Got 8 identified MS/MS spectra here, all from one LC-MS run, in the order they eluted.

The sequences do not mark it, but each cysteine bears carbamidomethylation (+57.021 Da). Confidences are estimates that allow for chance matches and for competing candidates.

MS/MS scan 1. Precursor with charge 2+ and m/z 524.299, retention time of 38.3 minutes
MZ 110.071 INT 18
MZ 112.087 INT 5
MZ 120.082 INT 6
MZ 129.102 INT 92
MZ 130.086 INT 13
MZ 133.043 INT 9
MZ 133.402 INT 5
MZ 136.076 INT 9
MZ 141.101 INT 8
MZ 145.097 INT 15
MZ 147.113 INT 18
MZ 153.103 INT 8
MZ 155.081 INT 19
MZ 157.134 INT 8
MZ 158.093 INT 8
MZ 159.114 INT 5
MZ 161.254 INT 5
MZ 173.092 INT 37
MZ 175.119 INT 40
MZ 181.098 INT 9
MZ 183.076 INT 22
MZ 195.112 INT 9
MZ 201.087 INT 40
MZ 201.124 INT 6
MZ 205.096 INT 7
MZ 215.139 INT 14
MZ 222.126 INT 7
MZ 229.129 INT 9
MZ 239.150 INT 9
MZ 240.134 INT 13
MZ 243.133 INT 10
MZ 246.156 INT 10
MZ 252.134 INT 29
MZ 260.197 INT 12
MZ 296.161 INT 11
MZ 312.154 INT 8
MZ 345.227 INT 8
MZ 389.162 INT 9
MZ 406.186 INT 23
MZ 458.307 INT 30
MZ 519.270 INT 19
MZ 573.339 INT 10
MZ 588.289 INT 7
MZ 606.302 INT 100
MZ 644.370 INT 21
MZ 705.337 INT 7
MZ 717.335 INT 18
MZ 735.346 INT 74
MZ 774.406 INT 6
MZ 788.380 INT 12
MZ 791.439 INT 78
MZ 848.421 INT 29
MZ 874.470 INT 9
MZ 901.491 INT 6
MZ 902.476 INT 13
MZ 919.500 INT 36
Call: KQFADIVAR
Estimated confidence: 99%
Protein: Toluene tolerance family protein (ttg2, Q1LFP2)
Observed mass: 1046.583 Da
Labelled peaks:
m/z 112.087: immonium R-NH3
m/z 120.082: immonium F
m/z 158.093: y1-NH3+
m/z 175.119: y1+
m/z 229.129: y2-NH3+
m/z 239.150: b2-H2O+
m/z 240.134: b2-NH3+
m/z 246.156: y2+
m/z 345.227: y3+
m/z 458.307: y4+
m/z 573.339: y5+
m/z 644.370: y6+
m/z 774.406: y7-NH3+
m/z 791.439: y7+
m/z 901.491: y8-H2O+
m/z 902.476: y8-NH3+
m/z 919.500: y8+

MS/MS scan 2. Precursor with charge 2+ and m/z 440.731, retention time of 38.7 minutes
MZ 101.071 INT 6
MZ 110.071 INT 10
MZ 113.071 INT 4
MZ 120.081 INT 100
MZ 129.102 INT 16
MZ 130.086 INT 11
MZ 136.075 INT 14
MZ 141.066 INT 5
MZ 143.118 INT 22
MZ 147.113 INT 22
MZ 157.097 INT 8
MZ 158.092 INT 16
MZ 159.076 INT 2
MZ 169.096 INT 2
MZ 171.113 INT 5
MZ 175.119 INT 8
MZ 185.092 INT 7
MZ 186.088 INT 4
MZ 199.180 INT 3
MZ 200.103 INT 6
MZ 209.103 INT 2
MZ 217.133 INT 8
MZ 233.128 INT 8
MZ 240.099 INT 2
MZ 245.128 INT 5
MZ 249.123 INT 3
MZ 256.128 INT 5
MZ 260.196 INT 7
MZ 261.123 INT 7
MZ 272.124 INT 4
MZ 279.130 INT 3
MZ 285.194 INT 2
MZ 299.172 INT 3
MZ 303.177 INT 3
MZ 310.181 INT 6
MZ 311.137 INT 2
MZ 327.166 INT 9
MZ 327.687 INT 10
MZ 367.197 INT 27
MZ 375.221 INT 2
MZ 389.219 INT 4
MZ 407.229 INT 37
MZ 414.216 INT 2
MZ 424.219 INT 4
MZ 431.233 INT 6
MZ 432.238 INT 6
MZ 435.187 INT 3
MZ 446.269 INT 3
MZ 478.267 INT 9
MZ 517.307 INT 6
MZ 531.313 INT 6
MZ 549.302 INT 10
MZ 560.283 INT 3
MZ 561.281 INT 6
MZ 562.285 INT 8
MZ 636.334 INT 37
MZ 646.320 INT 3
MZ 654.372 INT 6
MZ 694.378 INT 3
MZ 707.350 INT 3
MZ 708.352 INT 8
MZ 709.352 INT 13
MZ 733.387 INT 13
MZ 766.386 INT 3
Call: FPSAAPYK
Estimated confidence: 99%
Protein: PilY1, Type IV fimbrial biogenesis protein (Signal peptide) (pilY1, Q1LBC8)
Observed mass: 879.447 Da
Labelled peaks:
m/z 120.081: immonium F
m/z 129.102: y1-H2O+
m/z 130.086: y1-NH3+
m/z 136.075: immonium Y
m/z 141.066: SA-H2O internal
m/z 147.113: y1+
m/z 157.097: PS-CO internal
m/z 159.076: SA internal
m/z 169.096: AP internal
m/z 185.092: PS internal
m/z 217.133: a2+
m/z 233.128: PY-CO internal
m/z 245.128: b2+
m/z 256.128: PSA internal
m/z 261.123: PY internal
m/z 327.166: PSAA internal
m/z 367.197: y7++
m/z 389.219: y3-H2O+
m/z 407.229: y3+
m/z 424.219: PSAAP internal
m/z 478.267: y4+
m/z 549.302: y5+
m/z 636.334: y6+
m/z 733.387: y7+
Apparently also in the isolation window: GLFEQAGR, 2+, precursor 439.23. Ions: b2+ 171.113, y1+ 175.119, y3+ 303.177, y4+ 431.233, b6+ 646.320, y6+ 707.350

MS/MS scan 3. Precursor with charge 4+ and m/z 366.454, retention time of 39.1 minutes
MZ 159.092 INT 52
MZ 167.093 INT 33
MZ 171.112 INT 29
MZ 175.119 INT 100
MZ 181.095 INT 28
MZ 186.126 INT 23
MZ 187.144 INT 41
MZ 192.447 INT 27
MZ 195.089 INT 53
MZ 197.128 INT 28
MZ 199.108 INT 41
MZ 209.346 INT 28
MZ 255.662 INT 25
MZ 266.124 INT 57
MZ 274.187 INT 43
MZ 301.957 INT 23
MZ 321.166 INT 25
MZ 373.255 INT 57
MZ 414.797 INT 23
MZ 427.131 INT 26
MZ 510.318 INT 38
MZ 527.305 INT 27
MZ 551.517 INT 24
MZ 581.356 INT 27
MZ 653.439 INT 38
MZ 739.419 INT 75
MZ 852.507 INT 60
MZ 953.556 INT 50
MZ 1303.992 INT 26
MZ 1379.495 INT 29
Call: FAGHPTLGTAHVVR
Estimated confidence: 99%
Protein: Phenazine biosynthesis PhzC/PhzF protein (Rmet_0821, Q1LQ69)
Observed mass: 1461.787 Da
Labelled peaks:
m/z 167.093: GH-CO internal
m/z 171.112: LG internal
m/z 175.119: y1+
m/z 195.089: GH internal
m/z 199.108: PT internal
m/z 255.662: y4++
m/z 266.124: AGH internal
m/z 274.187: y2+
m/z 373.255: y3+
m/z 510.318: y4+
m/z 581.356: y5+
m/z 739.419: y7+
m/z 852.507: y8+
m/z 953.556: y9+

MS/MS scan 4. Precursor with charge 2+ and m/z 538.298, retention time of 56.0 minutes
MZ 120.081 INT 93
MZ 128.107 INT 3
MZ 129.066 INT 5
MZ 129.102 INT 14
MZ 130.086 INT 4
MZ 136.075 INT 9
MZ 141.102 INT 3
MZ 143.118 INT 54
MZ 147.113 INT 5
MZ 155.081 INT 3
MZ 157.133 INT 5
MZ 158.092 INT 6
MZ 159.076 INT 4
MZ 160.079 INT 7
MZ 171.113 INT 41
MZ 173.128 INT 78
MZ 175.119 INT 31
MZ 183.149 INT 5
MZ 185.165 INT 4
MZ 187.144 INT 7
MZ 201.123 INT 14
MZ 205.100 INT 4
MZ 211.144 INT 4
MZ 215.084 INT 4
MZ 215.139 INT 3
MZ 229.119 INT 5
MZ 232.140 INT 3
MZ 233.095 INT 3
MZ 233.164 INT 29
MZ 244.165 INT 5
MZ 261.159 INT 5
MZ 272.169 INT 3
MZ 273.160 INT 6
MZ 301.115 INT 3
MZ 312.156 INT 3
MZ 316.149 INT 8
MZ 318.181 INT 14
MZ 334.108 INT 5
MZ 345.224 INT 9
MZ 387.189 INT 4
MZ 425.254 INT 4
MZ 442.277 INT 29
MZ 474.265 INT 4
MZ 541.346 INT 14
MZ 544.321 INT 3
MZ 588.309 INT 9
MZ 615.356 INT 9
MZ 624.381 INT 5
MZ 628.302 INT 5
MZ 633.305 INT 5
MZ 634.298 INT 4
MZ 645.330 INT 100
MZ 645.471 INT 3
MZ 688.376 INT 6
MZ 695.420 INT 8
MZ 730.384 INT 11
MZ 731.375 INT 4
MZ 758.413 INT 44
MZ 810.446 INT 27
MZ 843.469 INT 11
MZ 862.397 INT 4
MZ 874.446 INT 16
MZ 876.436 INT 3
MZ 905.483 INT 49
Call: AVFLGNEAVR
Estimated confidence: 99%
Protein: NADH-quinone oxidoreductase (nuoG, Q1LPV7)
Observed mass: 1074.581 Da
Labelled peaks:
m/z 120.081: immonium F
m/z 143.118: a2+
m/z 158.092: y1-NH3+
m/z 171.113: b2+
m/z 175.119: y1+
m/z 233.164: FL-CO internal
m/z 261.159: FL internal
m/z 301.115: GNE internal
m/z 318.181: b3+
m/z 345.224: y3+
m/z 474.265: y4+
m/z 588.309: y5+
m/z 628.302: y6-NH3+
m/z 645.330: y6+
m/z 731.375: b7+
m/z 758.413: y7+
m/z 905.483: y8+
Apparently also in the isolation window: SIDAM[Oxidation]VPIGR, 2+, precursor 537.78. Ions: b2+ 201.123, y2+ 232.140, b3+ 316.149, b4+ 387.189, y4+ 442.277, y5+ 541.346, y6+ 688.376, y8+ 874.446

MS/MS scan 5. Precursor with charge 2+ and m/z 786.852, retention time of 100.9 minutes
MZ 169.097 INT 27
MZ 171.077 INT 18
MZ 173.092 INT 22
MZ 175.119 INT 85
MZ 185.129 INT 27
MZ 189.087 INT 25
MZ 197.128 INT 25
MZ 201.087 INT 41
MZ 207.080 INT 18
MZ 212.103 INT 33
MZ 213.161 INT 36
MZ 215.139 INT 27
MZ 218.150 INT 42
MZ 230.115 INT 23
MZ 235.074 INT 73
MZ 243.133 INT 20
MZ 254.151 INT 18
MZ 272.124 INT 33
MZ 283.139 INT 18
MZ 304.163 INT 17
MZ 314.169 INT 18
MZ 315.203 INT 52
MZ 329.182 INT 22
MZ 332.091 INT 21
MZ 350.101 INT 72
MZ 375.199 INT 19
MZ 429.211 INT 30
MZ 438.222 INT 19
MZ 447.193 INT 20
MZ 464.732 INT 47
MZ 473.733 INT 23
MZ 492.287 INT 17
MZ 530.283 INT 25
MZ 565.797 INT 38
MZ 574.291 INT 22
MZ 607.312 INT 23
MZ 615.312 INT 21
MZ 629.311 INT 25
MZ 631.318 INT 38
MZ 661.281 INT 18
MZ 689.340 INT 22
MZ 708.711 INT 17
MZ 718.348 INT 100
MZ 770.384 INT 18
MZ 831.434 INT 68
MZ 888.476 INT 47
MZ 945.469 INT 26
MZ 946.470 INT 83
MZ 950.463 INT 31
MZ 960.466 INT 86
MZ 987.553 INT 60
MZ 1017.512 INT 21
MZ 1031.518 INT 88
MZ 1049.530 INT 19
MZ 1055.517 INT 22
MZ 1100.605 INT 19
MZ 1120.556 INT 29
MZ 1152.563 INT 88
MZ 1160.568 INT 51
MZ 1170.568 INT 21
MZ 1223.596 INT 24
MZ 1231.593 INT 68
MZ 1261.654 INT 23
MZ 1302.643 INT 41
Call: M[Oxidation]SDAPSDFVDTMLK
Estimated confidence: 90%
Protein: Negative transcriptional regulator (Rmet_4524, Q1LEN7)
Observed mass: 1571.689 Da
Labelled peaks:
m/z 171.077: b2-CH4SO+
m/z 207.080: a2+
m/z 235.074: b2+
m/z 332.091: b3-H2O+
m/z 350.101: b3+
m/z 492.287: y4+
m/z 607.312: y5+
m/z 950.463: y8-H2O+
m/z 1055.517: y9+
m/z 1152.563: y10+
m/z 1223.596: y11+
Apparently also in the isolation window: M[Oxidation]NKGELVSAIAAEAELSNAAAER, 3+, precursor 787.73. Ions: y1+ 175.119, y2+ 304.163, y3+ 375.199, y6+ 631.318, y7+ 718.348, y8+ 831.434, b9+ 946.470, y10+ 1031.518, y12+ 1231.593

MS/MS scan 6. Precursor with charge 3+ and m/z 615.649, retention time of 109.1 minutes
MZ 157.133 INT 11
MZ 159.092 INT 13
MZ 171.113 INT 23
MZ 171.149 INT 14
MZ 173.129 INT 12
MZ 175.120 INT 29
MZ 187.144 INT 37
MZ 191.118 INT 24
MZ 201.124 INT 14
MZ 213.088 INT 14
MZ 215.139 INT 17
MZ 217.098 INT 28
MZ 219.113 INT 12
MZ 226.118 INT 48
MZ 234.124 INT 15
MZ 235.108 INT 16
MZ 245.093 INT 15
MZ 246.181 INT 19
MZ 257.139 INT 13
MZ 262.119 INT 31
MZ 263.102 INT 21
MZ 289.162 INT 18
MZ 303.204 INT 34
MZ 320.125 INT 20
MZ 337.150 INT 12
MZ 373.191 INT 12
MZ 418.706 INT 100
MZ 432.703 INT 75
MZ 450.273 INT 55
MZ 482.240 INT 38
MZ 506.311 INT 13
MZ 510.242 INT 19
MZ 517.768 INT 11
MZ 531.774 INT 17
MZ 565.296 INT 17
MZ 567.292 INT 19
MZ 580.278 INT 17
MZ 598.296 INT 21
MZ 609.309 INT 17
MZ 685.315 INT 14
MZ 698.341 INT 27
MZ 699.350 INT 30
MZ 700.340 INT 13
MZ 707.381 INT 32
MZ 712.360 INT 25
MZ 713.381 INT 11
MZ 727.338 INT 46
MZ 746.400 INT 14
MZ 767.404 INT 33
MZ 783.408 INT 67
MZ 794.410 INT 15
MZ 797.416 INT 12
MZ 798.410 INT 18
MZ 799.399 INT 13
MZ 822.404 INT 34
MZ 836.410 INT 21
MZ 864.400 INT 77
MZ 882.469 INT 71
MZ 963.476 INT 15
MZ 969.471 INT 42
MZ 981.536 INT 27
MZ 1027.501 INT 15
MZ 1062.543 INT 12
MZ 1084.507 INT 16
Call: [Gln->pyro-Glu]-QDKPQFHVVAFDFGVK
Estimated confidence: 99%
Protein: Carbamoyl phosphate synthase small chain (carA, Q1LLA2)
Observed mass: 1843.925 Da
Labelled peaks:
m/z 171.113: VA internal
m/z 191.118: AF-CO internal
m/z 219.113: AF internal
m/z 226.118: PQ internal
m/z 235.108: FD-CO internal
m/z 246.181: y2+
m/z 263.102: FD internal
m/z 303.204: y3+
m/z 320.125: DFG internal
m/z 337.150: b3-H2O+
m/z 373.191: PQF internal
m/z 432.703: b7++
m/z 450.273: y4+
m/z 482.240: b8++
m/z 531.774: b9++
m/z 565.296: y5+
m/z 567.292: b10++
m/z 580.278: b5+
m/z 698.341: b12++
m/z 699.350: a6+
m/z 712.360: y6+
m/z 727.338: b6+
m/z 783.408: y7+
m/z 836.410: a7+
m/z 864.400: b7+
m/z 882.469: y8+
m/z 963.476: b8+
m/z 981.536: y9+
m/z 1062.543: b9+

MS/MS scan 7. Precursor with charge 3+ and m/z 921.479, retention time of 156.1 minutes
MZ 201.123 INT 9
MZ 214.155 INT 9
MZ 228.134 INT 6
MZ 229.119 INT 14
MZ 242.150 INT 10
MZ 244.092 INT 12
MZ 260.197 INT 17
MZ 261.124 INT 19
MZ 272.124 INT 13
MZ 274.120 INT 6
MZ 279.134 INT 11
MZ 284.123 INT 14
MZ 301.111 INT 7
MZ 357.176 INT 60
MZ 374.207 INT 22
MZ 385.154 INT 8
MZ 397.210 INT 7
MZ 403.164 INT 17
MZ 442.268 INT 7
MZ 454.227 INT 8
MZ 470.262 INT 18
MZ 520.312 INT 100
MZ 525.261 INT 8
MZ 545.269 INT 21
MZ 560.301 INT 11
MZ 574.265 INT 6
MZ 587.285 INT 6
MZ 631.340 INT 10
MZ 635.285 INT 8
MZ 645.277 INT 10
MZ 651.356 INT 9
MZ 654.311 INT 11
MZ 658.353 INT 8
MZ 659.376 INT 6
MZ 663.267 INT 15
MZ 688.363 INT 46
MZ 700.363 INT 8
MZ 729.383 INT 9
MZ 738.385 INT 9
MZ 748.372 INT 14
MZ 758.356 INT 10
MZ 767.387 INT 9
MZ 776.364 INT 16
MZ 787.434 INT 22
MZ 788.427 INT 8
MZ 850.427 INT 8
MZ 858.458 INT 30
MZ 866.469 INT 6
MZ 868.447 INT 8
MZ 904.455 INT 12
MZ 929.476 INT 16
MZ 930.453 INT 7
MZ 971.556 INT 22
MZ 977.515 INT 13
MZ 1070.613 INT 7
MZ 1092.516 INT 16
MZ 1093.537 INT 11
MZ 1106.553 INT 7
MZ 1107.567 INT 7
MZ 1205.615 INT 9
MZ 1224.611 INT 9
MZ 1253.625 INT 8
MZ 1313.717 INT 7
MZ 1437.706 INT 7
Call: LCIGAEQVFLIGGAQLYAEALPSADR
Estimated confidence: 90%
Protein: Dihydrofolate reductase (folA, Q1LK80)
Observed mass: 2761.415 Da
Labelled peaks:
m/z 274.120: b2+
m/z 545.269: y5+
m/z 658.353: y6+
m/z 729.383: y7+
m/z 929.476: y9+
m/z 1092.516: y10+
m/z 1205.615: y11+

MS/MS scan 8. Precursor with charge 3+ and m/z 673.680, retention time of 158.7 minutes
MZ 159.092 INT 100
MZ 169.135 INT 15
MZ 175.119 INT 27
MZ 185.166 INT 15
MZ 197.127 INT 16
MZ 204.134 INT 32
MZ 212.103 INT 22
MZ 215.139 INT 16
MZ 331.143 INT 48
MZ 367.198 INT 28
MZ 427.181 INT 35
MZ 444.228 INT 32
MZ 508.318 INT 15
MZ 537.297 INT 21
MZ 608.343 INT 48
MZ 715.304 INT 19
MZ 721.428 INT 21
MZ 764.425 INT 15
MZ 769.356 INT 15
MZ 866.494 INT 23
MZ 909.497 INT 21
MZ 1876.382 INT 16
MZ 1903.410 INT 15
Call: ICGIPVDDIEWLAGLYGK
Estimated confidence: 90%
Protein: Molybdopterin oxidoreductase (Rmet_3151, Q1LIK3)
Observed mass: 2018.018 Da
Labelled peaks:
m/z 159.092: immonium W
m/z 169.135: PV-CO internal
m/z 197.127: PV internal
m/z 204.134: y2+
m/z 331.143: b3+
m/z 367.198: y3+
m/z 427.181: PVDD internal
m/z 444.228: b4+
m/z 537.297: y5+
m/z 608.343: y6+
m/z 721.428: y7+

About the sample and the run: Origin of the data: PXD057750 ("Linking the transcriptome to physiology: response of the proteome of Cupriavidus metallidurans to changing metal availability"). Origin (species): Cupriavidus metallidurans CH34. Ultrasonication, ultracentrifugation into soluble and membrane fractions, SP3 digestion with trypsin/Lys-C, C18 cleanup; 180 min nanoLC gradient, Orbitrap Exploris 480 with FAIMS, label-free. Sample details: medium: Tris-buffered mineral salt medium with sodium gluconate. Proteolysis: trypsin. Tandem mass spectra were obtained on Orbitrap Exploris 480 by means of HCD fragmentation.